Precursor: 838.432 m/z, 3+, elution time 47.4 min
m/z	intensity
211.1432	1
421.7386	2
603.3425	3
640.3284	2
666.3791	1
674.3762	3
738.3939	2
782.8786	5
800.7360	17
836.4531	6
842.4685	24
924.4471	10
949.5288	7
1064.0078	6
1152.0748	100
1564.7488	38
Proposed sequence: LPPTASVSPVPTESTNAPAAGSAIQK with a sodium ion in place of a proton (+21.982 Da) (unlocalised) - low
Annotation:
211.1432	1	b2
421.7386	2	y9(2+)
603.3425	3	y6
640.3284	2	?
666.3791	1	b7
674.3762	3	y7
738.3939	2	?
782.8786	5	y16(2+)
800.7360	17	y25(3+)
836.4531	6	?
842.4685	24	y9
924.4471	10	y19(2+)
949.5288	7	b10
1064.0078	6	?
1152.0748	100	y24(2+)
1564.7488	38	y16

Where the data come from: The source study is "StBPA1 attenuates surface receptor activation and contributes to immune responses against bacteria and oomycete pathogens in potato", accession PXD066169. The origin of the sample is Solanum tuberosum. The study examines how the potato immune regulator StBPA1 controls pattern-recognition receptor signalling and resistance to bacterial wilt and late blight. This run is an in vitro kinase assay in which recombinant GST-StBPA was incubated with the MBP-StBAK1 kinase domain, and phosphorylation sites on StBPA were mapped by LC-MS/MS. The sample: material: recombinant protein (GST-StBPA) in vitro kinase reaction; treatment: MBP-StBAK1 kinase domain. The peptides come from proteins digested with trypsin. Spectra from Q Exactive.